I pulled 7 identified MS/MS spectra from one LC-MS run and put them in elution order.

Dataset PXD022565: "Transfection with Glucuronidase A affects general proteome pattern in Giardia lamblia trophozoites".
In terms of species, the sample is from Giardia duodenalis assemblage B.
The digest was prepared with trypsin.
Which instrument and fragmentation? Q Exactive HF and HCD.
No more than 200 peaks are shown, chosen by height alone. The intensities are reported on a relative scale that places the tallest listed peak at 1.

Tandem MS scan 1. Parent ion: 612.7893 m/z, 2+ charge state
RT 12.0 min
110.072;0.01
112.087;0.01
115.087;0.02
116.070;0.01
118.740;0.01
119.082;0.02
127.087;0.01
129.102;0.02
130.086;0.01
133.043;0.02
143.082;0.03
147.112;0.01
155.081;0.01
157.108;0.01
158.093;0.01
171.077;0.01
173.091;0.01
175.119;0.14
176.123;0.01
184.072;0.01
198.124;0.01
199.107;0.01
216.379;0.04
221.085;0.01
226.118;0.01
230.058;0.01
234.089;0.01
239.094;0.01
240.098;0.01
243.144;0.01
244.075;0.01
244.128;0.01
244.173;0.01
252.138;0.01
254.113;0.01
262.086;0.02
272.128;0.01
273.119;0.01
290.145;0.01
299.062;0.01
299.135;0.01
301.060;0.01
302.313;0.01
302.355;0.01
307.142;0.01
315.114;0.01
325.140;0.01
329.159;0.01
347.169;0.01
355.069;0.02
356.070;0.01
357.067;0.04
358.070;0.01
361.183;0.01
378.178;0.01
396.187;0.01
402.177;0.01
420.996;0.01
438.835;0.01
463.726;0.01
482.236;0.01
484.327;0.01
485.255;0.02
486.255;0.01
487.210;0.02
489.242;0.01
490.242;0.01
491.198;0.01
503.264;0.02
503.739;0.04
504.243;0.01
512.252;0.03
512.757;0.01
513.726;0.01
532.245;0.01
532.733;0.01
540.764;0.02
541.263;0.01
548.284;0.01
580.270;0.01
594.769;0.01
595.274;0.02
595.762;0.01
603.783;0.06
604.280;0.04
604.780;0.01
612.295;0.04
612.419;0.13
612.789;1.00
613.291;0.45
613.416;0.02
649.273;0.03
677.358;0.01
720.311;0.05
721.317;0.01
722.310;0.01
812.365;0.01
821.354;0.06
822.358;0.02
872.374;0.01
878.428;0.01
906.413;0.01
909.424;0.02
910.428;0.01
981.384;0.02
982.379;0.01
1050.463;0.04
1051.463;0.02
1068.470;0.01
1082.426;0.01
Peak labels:
ion	m/z
immonium R-NH3	112.087
y1-H2O	157.108
y1-NH3	158.093
y1	175.119
y1 M+1	176.123
b3-H2O	184.072
y2-NH3	273.119
y2	290.145
b4	299.135
y3-H2O	329.159
y3	347.169
b5-H2O	378.178
b5	396.187
y9++	463.726
y4-H2O	485.255
y4-H2O M+1	486.255
y4	503.264
y10-NH3++	503.739
y10-NH3++ M+1	504.243
y10++	512.252
y10++ M+1	512.757
y11-NH3++	532.245
y11++	540.764
y11++ M+1	541.263
precursor-H2O++	603.783
precursor-H2O++ M+1	604.280
precursor-H2O++ M+2	604.780
precursor++	612.789
precursor++ M+1	613.291
b9	722.310
y8-NH3	812.365
y9-NH3	909.424
y9-NH3 M+1	910.428
b12	1050.463
b12 M+1	1051.463
Sequences that fit:
1. GSGPPGGPDRGDR (secure)
Order not shown by the fragments: G1-S2, G6-D9
Likely co-fragmented peptide: AATC[Carbamidomethyl]TAC[Carbamidomethyl]QADR (2+), giving b2 143.082, b3 244.128, y3 361.183, y4 489.242, y5 649.273, y6 720.311, y7 821.354, y8 981.384

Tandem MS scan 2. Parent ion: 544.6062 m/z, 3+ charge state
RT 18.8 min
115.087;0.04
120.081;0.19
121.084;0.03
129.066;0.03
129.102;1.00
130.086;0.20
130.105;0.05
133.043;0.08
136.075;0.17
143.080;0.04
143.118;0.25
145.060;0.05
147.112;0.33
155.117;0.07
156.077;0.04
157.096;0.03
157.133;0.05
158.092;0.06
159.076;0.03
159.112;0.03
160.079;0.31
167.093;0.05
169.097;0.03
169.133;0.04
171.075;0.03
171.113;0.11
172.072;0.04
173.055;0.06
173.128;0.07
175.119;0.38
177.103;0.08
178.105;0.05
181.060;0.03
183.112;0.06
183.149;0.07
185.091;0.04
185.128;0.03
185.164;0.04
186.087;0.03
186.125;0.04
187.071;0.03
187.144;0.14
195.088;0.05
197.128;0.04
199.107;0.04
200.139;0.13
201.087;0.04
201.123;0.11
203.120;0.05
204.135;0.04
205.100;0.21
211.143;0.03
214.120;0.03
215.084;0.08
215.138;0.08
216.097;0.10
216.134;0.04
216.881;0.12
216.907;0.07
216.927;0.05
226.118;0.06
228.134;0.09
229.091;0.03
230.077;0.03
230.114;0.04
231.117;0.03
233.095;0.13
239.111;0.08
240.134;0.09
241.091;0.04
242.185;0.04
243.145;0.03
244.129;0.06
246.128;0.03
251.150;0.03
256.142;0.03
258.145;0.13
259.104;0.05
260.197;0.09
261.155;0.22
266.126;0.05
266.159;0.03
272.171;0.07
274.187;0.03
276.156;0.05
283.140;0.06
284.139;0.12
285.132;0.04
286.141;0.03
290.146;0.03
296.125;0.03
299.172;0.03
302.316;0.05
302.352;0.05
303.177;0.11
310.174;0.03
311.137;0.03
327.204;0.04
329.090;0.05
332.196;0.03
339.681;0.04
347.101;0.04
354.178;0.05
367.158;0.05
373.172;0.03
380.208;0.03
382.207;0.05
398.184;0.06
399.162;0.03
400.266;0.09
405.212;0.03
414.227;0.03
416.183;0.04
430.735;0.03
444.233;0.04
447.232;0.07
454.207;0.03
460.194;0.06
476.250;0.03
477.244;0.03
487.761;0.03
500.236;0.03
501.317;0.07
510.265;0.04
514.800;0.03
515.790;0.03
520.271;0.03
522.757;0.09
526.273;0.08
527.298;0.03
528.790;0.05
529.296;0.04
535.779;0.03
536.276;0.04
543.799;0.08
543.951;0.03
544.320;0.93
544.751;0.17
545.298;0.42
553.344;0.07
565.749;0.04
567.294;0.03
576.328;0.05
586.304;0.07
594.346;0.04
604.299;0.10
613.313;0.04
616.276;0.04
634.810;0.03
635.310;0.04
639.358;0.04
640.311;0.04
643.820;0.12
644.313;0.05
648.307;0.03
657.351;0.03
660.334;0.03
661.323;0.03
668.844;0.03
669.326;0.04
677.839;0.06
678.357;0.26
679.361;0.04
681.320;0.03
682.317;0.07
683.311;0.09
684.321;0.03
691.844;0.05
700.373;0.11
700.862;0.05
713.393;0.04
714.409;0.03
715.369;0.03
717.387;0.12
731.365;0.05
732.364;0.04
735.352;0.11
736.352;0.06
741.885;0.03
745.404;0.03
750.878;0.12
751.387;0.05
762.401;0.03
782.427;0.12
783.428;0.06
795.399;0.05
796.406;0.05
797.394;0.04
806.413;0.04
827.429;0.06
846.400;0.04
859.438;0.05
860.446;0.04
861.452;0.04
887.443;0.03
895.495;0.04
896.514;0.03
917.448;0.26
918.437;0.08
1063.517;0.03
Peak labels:
ion	m/z
y1-H2O	129.102
y1-NH3	130.086
y1-H2O M+1	130.105
y1	147.112
a2	205.100
b2-H2O	215.084
b2	233.095
y2-H2O	242.185
y2	260.197
y7-H2O++	405.212
y7++	414.227
y9-NH3++	520.271
y9++	528.790
y9++ M+1	529.296
y5	576.328
y10++	586.304
y11-H2O++	634.810
y11-NH3++	635.310
y11++	643.820
y12-NH3++	691.844
y12++	700.373
y6	713.393
y13-H2O++	741.885
y13++	750.878
y13++ M+1	751.387
y7	827.429
Sequences that fit:
1. MTLDDTKNHTSQLK (secure)
Order not shown by the fragments: T6-K7, T10-Q12

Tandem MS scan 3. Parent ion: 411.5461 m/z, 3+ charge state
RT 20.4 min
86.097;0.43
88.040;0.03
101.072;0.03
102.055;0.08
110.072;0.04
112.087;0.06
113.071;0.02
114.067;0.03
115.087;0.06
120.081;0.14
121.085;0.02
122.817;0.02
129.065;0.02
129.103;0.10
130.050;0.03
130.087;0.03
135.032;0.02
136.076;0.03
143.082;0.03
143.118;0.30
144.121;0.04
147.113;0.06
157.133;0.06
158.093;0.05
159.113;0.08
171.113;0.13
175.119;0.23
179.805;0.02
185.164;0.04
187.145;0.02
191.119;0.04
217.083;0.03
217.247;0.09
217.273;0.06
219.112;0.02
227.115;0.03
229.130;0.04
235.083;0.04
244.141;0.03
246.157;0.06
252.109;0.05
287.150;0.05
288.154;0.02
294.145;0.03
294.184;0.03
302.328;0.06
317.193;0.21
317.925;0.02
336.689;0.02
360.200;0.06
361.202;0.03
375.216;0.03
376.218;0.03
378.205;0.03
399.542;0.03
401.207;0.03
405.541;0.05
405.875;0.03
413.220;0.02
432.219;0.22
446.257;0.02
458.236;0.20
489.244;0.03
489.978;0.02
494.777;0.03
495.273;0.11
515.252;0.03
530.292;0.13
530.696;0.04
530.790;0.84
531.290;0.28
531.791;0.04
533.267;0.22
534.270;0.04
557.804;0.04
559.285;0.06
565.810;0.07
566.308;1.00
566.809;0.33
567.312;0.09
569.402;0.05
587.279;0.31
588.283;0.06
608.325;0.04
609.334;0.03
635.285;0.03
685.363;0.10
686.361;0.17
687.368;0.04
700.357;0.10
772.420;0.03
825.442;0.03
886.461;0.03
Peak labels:
ion	m/z
immonium L/I	86.097
immonium D	88.040
immonium E	102.055
immonium R-NH3	112.087
y1-NH3	158.093
y1	175.119
b2-NH3	227.115
y2-NH3	229.130
b2	244.141
y2	246.157
b5++	294.145
y3	317.193
b7++	401.207
precursor-H2O+++	405.541
precursor-H2O+++ M+1	405.875
y4	432.219
b4	458.236
y5-H2O	515.252
y5	533.267
y5 M+1	534.270
a5	559.285
b5	587.279
b5 M+1	588.283
b6	700.357
Sequences that fit:
1. SRVDELTDAAR (secure)
Order not shown by the fragments: S1-R2, V3-D4

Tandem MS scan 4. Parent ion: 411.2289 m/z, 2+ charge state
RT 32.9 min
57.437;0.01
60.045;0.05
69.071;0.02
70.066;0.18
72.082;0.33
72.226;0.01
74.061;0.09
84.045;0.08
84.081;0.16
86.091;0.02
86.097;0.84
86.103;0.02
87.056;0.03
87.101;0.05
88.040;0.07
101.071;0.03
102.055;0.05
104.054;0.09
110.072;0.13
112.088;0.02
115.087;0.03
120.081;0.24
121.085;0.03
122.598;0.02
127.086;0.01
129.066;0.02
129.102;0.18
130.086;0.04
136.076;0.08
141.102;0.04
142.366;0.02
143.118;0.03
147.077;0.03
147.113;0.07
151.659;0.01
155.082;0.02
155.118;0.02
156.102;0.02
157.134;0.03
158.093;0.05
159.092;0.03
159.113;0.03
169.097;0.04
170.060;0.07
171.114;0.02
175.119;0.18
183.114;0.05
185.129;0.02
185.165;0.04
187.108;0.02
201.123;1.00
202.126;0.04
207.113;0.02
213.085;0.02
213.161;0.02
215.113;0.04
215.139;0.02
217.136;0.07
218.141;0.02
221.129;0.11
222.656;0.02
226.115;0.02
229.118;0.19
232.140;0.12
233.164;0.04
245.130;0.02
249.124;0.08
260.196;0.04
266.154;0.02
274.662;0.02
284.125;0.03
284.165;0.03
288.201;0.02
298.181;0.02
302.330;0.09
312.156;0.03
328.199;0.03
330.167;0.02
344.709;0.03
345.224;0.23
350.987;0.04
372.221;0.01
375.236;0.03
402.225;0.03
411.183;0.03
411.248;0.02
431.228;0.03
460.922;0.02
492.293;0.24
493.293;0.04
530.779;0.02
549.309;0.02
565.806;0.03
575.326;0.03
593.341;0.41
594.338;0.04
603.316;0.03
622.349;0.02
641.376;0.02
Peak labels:
ion	m/z
immonium T	74.061
immonium L/I	86.097
immonium L/I M+1	87.101
a1	88.040
immonium R-NH3	112.088
immonium F	120.081
immonium F M+1	121.085
internal-IG-CO	143.118
y1-NH3	158.093
internal-IG	171.114
y1	175.119
a2	201.123
a2 M+1	202.126
y2-NH3	215.113
internal-LT	215.139
internal-TF-CO	221.129
b2	229.118
y2	232.140
internal-TF	249.124
b3-H2O	312.156
y3-NH3	328.199
b3	330.167
y6-H2O++	344.709
y3	345.224
precursor-H2O++	402.225
y4	492.293
y4 M+1	493.293
y5-H2O	575.326
y5	593.341
Sequences that fit:
1. DLTFIGR (secure)
Order not shown by the fragments: D1-L2

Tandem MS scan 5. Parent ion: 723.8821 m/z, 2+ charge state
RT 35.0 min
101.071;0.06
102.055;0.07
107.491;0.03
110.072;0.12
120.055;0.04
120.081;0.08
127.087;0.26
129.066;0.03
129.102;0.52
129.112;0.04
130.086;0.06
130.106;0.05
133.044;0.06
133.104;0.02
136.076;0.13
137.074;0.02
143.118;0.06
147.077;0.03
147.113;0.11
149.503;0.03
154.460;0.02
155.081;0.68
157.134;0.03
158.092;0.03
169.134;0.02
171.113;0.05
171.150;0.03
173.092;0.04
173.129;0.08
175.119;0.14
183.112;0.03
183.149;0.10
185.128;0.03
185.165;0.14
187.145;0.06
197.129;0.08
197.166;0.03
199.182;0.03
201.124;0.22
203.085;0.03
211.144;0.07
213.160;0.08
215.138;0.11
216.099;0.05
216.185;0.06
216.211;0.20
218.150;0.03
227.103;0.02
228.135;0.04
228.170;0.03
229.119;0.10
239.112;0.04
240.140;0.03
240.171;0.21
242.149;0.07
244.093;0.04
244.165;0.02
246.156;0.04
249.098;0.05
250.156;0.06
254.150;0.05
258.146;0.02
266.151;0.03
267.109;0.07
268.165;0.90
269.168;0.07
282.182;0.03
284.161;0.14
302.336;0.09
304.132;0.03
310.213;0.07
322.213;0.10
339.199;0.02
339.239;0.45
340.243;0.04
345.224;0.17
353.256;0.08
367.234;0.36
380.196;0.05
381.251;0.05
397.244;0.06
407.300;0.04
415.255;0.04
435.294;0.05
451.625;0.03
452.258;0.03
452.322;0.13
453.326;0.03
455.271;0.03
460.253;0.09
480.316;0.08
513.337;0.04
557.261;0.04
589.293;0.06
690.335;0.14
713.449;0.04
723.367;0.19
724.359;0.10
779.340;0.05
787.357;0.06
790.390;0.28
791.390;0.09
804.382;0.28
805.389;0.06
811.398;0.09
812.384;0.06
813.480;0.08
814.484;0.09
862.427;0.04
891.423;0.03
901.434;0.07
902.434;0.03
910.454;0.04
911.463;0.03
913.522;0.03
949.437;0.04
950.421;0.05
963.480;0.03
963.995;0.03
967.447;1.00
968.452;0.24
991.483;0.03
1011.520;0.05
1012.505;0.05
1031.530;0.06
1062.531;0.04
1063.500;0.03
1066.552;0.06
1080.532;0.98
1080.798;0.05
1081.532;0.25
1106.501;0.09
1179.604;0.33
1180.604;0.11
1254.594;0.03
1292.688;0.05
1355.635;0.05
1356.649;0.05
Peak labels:
ion	m/z
immonium E	102.055
a2	127.087
immonium R	129.112
immonium Y	136.076
internal-VA-CO	143.118
b2	155.081
y1-NH3	158.092
internal-VA	171.113
y1	175.119
internal-PL-CO	183.149
internal-LV-CO	185.165
internal-PL	211.144
internal-LV	213.160
internal-NT	216.099
a3	240.171
y2	246.156
b3-H2O	250.156
b3	268.165
b3 M+1	269.168
internal-PLV	310.213
a4	339.239
a4 M+1	340.243
y3	345.224
b4	367.234
a5	452.322
a5 M+1	453.326
y4	460.253
b5	480.316
y5	589.293
y6	690.335
y7-NH3	787.357
y7	804.382
y7 M+1	805.389
y8-H2O	949.437
y8-NH3	950.421
y8	967.447
y8 M+1	968.452
y9-NH3	1063.500
y9	1080.532
y9 M+1	1081.532
y10	1179.604
y10 M+1	1180.604
y11	1292.688
Sequences that fit:
1. GPLVIYNTEDVAR (secure)
Order not shown by the fragments: G1-P2

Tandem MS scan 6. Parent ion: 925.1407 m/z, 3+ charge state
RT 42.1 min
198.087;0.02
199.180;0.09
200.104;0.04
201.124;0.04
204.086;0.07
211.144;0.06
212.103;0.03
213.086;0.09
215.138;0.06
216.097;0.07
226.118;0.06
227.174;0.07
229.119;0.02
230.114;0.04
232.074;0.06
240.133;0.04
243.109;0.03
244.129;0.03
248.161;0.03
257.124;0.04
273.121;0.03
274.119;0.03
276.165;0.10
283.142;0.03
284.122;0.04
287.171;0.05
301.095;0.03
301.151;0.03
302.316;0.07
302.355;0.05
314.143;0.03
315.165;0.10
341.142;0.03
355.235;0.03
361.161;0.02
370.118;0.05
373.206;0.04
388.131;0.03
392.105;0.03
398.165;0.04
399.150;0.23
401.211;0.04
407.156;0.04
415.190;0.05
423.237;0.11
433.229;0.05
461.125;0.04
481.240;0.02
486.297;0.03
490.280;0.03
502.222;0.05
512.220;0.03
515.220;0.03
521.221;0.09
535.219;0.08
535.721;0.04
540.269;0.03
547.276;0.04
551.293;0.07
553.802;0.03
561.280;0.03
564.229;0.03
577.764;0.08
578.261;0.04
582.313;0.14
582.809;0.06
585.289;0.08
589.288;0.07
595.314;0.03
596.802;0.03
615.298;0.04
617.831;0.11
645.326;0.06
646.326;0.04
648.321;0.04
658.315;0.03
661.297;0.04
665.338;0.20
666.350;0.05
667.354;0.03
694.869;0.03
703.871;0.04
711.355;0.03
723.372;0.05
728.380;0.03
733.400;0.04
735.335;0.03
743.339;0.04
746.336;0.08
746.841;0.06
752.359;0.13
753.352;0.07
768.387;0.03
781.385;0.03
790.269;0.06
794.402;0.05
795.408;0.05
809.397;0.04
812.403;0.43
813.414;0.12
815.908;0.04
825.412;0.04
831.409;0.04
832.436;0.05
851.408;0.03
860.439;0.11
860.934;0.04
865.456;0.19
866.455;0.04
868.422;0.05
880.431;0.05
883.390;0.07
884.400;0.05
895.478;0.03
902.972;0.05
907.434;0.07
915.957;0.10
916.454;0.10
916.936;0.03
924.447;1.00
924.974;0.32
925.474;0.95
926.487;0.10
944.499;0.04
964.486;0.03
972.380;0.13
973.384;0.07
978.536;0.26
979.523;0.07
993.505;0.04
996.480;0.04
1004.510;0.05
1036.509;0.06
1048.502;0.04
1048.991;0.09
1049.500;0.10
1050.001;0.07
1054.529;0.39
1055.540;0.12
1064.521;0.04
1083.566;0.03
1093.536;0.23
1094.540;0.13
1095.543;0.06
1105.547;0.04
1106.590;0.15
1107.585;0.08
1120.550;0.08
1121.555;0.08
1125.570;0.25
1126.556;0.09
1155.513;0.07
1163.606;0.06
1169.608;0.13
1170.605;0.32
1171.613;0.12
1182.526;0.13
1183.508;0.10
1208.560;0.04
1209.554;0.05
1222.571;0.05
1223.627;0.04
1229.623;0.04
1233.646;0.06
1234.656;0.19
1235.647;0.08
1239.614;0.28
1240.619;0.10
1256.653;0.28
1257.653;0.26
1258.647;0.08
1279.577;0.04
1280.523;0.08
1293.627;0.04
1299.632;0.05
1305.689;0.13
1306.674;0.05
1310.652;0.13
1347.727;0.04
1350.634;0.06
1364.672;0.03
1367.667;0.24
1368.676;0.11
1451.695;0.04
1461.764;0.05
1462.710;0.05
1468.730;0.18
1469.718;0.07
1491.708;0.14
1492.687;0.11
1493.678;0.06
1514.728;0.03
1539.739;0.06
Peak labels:
ion	m/z
internal-QS-H2O	198.087
a2	199.180
internal-QA	200.104
internal-ATG-H2O	212.103
internal-QS	216.097
internal-AAT-H2O	226.118
b2	227.174
internal-ATG	230.114
internal-NQ	243.109
internal-AAT	244.129
internal-QGA	257.124
y2	276.165
internal-GAAT	301.151
internal-GANA	314.143
b3	355.235
y3	423.237
b8++	433.229
y4	551.293
b10++	553.802
b11++	582.313
b11++ M+1	582.809
b12++	617.831
y5-NH3	648.321
y5	665.338
b6	666.350
b6 M+1	667.354
b14-H2O++	694.869
b14++	703.871
b15-H2O++	723.372
b7	794.402
y6	812.403
y6 M+1	813.414
b17-H2O++	815.908
y16-H2O++	825.412
b18++	860.439
b18++ M+1	860.934
b8	865.456
b8 M+1	866.455
b19-H2O++	915.957
b19-H2O++ M+1	916.454
b9	978.536
y8-H2O	1036.509
y8	1054.529
y8 M+1	1055.540
b10	1106.590
b10 M+1	1107.585
y9	1125.570
b11	1163.606
y10-NH3	1222.571
b12	1234.656
y10	1239.614
y10 M+1	1240.619
y11-NH3	1293.627
b13	1305.689
y11	1310.652
y12-NH3	1350.634
y12	1367.667
y12 M+1	1368.676
y13-NH3	1451.695
y13	1468.730
y14	1539.739
Sequences that fit:
1. LLQSSHQAIQGAATGANAEIFNQFTR (secure)
Order not shown by the fragments: S4-H6, E19-I20, T25-R26

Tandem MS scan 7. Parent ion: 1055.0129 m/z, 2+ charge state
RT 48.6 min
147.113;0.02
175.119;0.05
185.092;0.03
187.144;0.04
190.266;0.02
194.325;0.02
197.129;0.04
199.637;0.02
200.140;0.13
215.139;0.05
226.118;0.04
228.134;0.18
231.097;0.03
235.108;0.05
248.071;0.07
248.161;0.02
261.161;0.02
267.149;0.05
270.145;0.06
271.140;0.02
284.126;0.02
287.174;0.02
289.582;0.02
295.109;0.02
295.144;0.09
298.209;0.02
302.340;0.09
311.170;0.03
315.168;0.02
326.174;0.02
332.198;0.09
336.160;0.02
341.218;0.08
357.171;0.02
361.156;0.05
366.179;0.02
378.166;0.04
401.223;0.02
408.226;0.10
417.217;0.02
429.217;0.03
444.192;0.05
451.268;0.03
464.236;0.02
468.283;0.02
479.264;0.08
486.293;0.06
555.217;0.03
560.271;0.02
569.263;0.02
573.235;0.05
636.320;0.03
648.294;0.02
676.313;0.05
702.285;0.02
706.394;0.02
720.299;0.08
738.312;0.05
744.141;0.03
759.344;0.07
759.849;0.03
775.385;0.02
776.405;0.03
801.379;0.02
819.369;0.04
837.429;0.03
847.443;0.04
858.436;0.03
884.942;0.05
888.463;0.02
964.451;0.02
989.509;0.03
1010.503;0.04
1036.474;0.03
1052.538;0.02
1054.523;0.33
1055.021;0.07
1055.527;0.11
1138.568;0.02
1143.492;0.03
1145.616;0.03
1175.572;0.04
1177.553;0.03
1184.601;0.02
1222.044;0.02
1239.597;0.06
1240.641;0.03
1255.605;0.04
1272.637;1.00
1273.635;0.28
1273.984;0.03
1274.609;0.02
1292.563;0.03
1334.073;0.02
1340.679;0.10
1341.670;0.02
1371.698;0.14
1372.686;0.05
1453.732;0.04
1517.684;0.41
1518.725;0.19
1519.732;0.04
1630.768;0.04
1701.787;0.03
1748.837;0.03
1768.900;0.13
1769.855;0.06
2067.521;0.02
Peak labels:
ion	m/z
y1	175.119
internal-GLG	228.134
b2	248.071
b3	361.156
internal-TEF	378.166
b4-H2O	444.192
b5-H2O	573.235
y6	676.313
b6-H2O	720.299
b6	738.312
y7	775.385
b7-H2O	819.369
y8	888.463
y9	989.509
y11	1175.572
y12-NH3	1255.605
y12	1272.637
y12 M+1	1273.635
y13	1371.698
y15-NH3	1630.768
y16	1748.837
Sequences that fit:
1. SC[Carbamidomethyl]LTEFVPGETLVC[Carbamidomethyl]NGLGR (secure)
Order not shown by the fragments: S1-C2, T4-F6, G9-E10, C14-G18